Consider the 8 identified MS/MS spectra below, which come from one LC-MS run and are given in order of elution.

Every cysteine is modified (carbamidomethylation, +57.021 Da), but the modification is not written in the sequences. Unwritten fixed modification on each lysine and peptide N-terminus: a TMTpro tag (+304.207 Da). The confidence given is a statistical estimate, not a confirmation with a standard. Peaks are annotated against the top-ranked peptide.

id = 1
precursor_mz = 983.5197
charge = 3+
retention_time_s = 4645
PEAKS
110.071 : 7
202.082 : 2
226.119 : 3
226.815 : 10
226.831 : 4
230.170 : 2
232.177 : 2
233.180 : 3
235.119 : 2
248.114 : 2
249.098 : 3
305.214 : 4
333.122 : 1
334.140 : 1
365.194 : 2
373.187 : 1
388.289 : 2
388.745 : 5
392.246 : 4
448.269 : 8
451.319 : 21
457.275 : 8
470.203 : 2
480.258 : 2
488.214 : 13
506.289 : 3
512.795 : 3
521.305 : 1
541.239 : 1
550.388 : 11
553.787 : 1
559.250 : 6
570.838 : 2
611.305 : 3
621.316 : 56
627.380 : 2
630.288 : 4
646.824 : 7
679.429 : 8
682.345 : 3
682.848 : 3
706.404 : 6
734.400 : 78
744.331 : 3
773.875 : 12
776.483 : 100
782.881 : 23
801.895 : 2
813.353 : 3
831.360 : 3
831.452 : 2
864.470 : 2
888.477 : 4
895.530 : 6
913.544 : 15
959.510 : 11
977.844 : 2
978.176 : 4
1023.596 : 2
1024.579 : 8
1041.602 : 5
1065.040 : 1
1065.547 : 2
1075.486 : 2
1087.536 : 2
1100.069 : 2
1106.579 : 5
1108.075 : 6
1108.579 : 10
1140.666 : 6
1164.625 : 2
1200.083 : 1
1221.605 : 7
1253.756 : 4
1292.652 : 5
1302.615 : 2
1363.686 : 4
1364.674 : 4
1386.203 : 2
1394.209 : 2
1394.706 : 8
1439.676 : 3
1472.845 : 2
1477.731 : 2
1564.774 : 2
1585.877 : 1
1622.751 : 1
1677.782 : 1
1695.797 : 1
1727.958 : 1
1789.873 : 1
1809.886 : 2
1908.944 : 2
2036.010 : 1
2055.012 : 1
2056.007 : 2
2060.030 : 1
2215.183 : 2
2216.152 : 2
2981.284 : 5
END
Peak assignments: {"imm. H": 110.071, "int(NS)": 202.082, "int(PGA)": 226.119, "int(HP)": 235.119, "cleaved tag": 305.214, "int(NSM)": 333.122, "int(AFD)": 334.140, "int(VQH)": 365.194, "int(PGAF)": 373.187, "y4²⁺": 388.745, "b1": 392.246, "y5-H2O²⁺": 448.269, "y1": 451.319, "y5²⁺": 457.275, "int(PGAFD)": 488.214, "b2": 506.289, "y6-NH3²⁺": 512.795, "y6²⁺": 521.305, "y2": 550.388, "int(PGAFDA)": 559.250, "y7²⁺": 570.838, "b3": 621.316, "y8²⁺": 627.380, "y3": 679.429, "a4": 706.404, "b4": 734.400, "y4": 776.483, "b5": 831.452, "y13²⁺": 864.470, "b6": 888.477, "y5-H2O": 895.530, "y5": 913.544, "b7": 959.510, "p-NH3³⁺": 977.844, "p-NH3³⁺+i": 978.176, "y6-H2O": 1023.596, "y6-NH3": 1024.579, "y6": 1041.602, "b8": 1106.579, "y18²⁺": 1108.075, "y18²⁺+i": 1108.579, "y7": 1140.666, "y19²⁺": 1164.625, "b20²⁺": 1200.083, "b9": 1221.605, "y8": 1253.756, "b10": 1292.652, "b11": 1363.686, "b12": 1477.731, "y11": 1585.877, "b14-H2O": 1677.782, "b14": 1695.797, "y13": 1727.958, "b17": 2036.010}
Likeliest peptide: SNDIPGAFDAANSMLVQHPEVK
Estimated confidence: almost certain

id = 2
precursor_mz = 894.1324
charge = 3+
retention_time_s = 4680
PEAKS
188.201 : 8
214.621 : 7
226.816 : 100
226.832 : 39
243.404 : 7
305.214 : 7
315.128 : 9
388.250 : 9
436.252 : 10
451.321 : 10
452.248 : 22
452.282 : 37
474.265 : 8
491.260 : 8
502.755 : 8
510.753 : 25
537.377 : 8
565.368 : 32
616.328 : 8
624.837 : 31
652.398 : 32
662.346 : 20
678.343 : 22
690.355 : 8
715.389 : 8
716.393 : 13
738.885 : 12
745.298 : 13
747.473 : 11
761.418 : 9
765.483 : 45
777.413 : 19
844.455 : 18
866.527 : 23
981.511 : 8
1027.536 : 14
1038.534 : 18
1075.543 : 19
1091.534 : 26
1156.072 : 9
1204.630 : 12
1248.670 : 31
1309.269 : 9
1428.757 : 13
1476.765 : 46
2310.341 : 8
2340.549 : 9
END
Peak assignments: {"cleaved tag": 305.214, "int(NEA)": 315.128, "b1": 452.248, "y4": 474.265, "y9²⁺": 491.260, "y12-NH3²⁺": 616.328, "y12²⁺": 624.837, "b3": 678.343, "y13²⁺": 690.355, "y6": 716.393, "y14²⁺": 738.885, "b4": 777.413, "y8": 844.455, "y9": 981.511, "b7-CH4SO": 1027.536, "y10": 1038.534, "b7": 1091.534, "b8": 1204.630, "y12": 1248.670, "y14": 1476.765}
Likeliest peptide: M(ox)PEVNEAIPMPLGHGALEIGER
Estimated confidence: almost certain

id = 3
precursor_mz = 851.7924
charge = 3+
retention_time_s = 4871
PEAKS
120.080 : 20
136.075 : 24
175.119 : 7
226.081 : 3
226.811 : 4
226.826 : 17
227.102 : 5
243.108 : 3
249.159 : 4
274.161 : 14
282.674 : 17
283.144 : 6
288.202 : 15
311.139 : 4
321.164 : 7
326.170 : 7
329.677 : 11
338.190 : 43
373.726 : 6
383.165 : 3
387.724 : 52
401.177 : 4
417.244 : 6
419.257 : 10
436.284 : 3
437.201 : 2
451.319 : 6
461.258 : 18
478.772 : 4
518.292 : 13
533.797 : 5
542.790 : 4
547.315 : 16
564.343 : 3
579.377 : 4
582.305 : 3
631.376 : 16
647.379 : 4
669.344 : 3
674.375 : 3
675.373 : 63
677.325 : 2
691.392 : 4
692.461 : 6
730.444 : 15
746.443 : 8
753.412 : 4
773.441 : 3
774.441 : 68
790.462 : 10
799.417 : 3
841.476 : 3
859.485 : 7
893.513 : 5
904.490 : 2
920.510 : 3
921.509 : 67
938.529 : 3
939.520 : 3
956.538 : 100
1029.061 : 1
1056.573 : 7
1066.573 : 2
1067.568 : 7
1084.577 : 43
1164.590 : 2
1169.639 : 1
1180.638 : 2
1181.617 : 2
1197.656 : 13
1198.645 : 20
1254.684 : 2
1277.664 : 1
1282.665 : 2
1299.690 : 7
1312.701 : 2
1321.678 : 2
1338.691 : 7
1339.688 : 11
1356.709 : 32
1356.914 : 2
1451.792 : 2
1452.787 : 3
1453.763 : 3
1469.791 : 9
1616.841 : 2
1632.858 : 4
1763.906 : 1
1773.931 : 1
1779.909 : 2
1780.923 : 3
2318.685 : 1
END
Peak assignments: {"imm. F": 120.080, "imm. Y": 136.075, "y1": 175.119, "int(PE)": 227.102, "int(NQ)": 243.108, "int(FY-CO)": 283.144, "y2": 288.202, "int(FY)": 311.139, "int(PEV)": 326.170, "int(GTNQ)": 401.177, "y3": 417.244, "b1": 419.257, "y8²⁺": 478.772, "y4": 518.292, "y9-H2O²⁺": 533.797, "b2": 547.315, "y5": 631.376, "a3": 647.379, "int(PEVLTE)": 669.344, "b3": 675.373, "y6": 730.444, "a4": 746.443, "b4": 774.441, "y7-H2O": 841.476, "y7": 859.485, "a5": 893.513, "b5-NH3": 904.490, "b5": 921.509, "y8-H2O": 938.529, "y8-NH3": 939.520, "y8": 956.538, "a6": 1056.573, "b6": 1084.577, "b7-NH3": 1180.638, "y10-NH3": 1181.617, "b7": 1197.656, "y10": 1198.645, "b8": 1254.684, "y11-NH3": 1282.665, "y11": 1299.690, "b9-NH3": 1338.691, "y12-NH3": 1339.688, "y12": 1356.709, "y13-H2O": 1451.792, "y14": 1632.858, "y15": 1779.909, "y15+i": 1780.923}
Likeliest peptide: NQQVFYIGTNQPEVLTEIR
Estimated confidence: almost certain

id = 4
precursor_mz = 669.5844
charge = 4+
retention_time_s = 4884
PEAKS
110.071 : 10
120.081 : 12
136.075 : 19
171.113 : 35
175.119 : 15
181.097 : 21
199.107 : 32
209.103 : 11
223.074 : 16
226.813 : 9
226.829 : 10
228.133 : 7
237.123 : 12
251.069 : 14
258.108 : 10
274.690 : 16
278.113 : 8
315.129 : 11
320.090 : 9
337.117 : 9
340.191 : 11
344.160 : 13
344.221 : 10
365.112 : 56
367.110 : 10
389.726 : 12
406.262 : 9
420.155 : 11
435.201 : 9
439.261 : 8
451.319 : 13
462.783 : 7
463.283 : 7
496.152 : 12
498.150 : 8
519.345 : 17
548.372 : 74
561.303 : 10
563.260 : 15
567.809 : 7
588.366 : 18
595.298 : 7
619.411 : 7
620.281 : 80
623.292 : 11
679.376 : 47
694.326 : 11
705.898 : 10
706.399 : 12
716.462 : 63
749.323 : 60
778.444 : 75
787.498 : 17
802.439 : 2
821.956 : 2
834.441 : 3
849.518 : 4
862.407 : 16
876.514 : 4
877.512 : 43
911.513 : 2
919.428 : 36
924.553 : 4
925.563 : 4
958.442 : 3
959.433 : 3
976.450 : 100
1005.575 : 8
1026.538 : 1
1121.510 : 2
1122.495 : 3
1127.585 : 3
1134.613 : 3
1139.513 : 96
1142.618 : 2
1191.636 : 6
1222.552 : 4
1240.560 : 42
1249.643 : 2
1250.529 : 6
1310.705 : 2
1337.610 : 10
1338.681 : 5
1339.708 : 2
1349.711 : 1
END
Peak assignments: {"imm. F": 120.081, "imm. Y": 136.075, "int(GL)": 171.113, "y1": 175.119, "int(PT-H2O)": 181.097, "int(PT)": 199.107, "int(VQ)": 228.133, "int(QE)": 258.108, "int(YGG)": 278.113, "int(QEG)": 315.129, "b1": 406.262, "y3": 435.201, "b2": 519.345, "y5": 563.260, "y6": 620.281, "b3": 679.376, "y7": 749.323, "b4": 778.444, "a5": 849.518, "y8": 862.407, "b5": 877.512, "y9": 919.428, "y10-H2O": 958.442, "y10": 976.450, "b6": 1005.575, "y11-H2O": 1121.510, "y11-NH3": 1122.495, "b7": 1134.613, "y11": 1139.513, "b8": 1191.636, "y12-H2O": 1222.552, "y12": 1240.560, "y13": 1337.610}
Likeliest peptide: TLCVVQEGFPTYGGLEGGAMER
Estimated confidence: almost certain

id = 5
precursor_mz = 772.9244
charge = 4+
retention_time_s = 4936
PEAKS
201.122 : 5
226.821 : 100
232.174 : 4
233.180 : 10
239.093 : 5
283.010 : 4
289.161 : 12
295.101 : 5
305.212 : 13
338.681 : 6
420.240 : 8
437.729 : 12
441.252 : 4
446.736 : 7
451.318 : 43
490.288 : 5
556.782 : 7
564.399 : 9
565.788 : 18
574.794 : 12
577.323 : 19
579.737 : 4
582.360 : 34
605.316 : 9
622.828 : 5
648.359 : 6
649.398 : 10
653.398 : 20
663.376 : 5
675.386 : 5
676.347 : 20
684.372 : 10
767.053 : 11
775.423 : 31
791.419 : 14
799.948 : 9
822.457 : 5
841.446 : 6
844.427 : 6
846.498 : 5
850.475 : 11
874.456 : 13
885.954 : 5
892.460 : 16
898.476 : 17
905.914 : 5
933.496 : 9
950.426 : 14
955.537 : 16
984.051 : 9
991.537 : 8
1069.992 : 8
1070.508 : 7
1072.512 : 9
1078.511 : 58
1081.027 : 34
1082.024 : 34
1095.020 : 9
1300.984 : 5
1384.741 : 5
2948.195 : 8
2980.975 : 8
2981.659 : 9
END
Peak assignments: {"cleaved tag": 305.212, "y1": 451.318, "b2": 490.288, "y2": 564.399, "b3": 577.323, "y6²⁺": 649.398, "b5": 791.419, "y8²⁺": 799.948, "y9²⁺": 850.475, "b6-H2O": 874.456, "b6": 892.460, "y11²⁺": 955.537, "y12²⁺": 984.051, "b7": 991.537}
Likeliest peptide: ANSVDTVMGPLTWDEKGDLK
Estimated confidence: almost certain

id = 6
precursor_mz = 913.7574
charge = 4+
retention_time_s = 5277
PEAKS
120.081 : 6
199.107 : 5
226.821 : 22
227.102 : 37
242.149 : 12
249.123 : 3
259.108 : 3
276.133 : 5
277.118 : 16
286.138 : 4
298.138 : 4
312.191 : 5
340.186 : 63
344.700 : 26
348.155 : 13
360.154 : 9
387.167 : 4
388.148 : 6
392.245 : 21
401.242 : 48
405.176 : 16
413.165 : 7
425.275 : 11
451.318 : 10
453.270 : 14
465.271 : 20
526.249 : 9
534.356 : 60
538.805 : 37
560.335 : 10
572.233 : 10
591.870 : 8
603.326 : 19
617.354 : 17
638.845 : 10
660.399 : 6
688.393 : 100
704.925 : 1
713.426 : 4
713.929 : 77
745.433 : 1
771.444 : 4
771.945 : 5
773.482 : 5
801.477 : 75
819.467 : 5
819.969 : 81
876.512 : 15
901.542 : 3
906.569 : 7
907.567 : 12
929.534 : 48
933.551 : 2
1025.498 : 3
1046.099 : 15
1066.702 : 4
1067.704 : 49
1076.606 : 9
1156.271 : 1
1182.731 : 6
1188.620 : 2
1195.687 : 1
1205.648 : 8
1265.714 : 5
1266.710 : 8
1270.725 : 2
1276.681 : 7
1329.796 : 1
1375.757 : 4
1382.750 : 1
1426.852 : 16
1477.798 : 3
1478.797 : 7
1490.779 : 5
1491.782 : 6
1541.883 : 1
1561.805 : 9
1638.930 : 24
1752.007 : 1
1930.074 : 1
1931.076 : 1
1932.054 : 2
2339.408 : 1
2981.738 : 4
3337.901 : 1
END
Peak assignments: {"imm. F": 120.081, "int(PE-CO)": 199.107, "int(PE)": 227.102, "int(IQ)": 242.149, "int(FE-CO)": 249.123, "int(FE-H2O)": 259.108, "int(QF)": 276.133, "int(FE)": 277.118, "int(AVD)": 286.138, "int(APE)": 298.138, "int(PEI)": 340.186, "int(FEA)": 348.155, "int(DPF)": 360.154, "int(QFE-H2O)": 387.167, "b1": 392.245, "int(QFE)": 405.176, "int(DAPE)": 413.165, "y1": 451.318, "int(PEII)": 453.270, "y4²⁺": 534.356, "b3": 560.335, "int(PDPFD)": 572.233, "y5²⁺": 591.870, "b4": 617.354, "a5": 660.399, "b5": 688.393, "y7-H2O²⁺": 704.925, "y7²⁺": 713.929, "y8²⁺": 771.444, "y8²⁺+i": 771.945, "a6": 773.482, "b6": 801.477, "y9²⁺": 819.969, "y10²⁺": 876.512, "a7": 901.542, "b7": 929.534, "y13²⁺": 1046.099, "y4": 1067.704, "b8": 1076.606, "y5": 1182.731, "b9-NH3": 1188.620, "b9": 1205.648, "b10": 1276.681, "y6": 1329.796, "b11": 1375.757, "y7": 1426.852, "b12": 1490.779, "b12+i": 1491.782, "y8": 1541.883, "b13": 1561.805, "y9": 1638.930, "y10": 1752.007}
Likeliest peptide: SPAGAIQFEAVDAPEIIPDPFDPSKK
Estimated confidence: almost certain

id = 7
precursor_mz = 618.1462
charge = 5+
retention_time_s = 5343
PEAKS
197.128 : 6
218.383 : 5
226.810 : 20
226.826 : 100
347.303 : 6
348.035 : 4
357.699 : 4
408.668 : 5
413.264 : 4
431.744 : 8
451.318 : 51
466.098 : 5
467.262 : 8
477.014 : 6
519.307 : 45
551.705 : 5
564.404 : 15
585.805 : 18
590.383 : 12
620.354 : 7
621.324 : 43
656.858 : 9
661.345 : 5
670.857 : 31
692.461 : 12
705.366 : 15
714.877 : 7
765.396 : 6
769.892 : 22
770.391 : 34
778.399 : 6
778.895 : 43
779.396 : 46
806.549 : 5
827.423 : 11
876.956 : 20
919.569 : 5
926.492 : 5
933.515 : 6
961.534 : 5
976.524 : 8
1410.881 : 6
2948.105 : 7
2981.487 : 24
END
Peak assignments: {"int(PV)": 197.128, "y1": 451.318, "y2": 564.404, "b8²⁺": 585.805, "b9²⁺": 621.324, "b10²⁺": 670.857, "y4": 692.461, "b11-H2O²⁺": 705.366, "b12-H2O²⁺": 769.892, "b12-H2O²⁺+i": 770.391, "b12²⁺": 778.895, "b12²⁺+i": 779.396, "b13²⁺": 827.423, "b14²⁺": 876.956, "b15²⁺": 926.492, "b6": 976.524}
Likeliest peptide: EETLAQHGAVSEPVVVEMAIGALK
Estimated confidence: highly likely

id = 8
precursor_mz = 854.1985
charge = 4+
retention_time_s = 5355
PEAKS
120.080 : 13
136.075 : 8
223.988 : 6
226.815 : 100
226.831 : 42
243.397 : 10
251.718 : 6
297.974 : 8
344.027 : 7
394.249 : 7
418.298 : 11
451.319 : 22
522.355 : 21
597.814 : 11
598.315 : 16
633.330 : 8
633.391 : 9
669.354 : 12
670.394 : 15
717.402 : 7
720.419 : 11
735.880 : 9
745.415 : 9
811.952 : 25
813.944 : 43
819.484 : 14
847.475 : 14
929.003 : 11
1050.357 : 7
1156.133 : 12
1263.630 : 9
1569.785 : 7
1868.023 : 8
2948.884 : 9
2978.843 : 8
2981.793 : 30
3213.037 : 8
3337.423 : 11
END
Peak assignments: {"imm. F": 120.080, "imm. Y": 136.075, "b1": 418.298, "y1": 451.319, "b3": 633.391, "y8²⁺": 670.394, "b4": 720.419, "y11²⁺": 811.952, "b5": 819.484, "y12²⁺": 847.475, "y13²⁺": 929.003, "b9": 1263.630}
Likeliest peptide: ISQSVDDVDFFYAPADFRETLLEK
Estimated confidence: highly likely

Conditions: The enzyme used for digestion was trypsin. These spectra were measured on Orbitrap Fusion Lumos.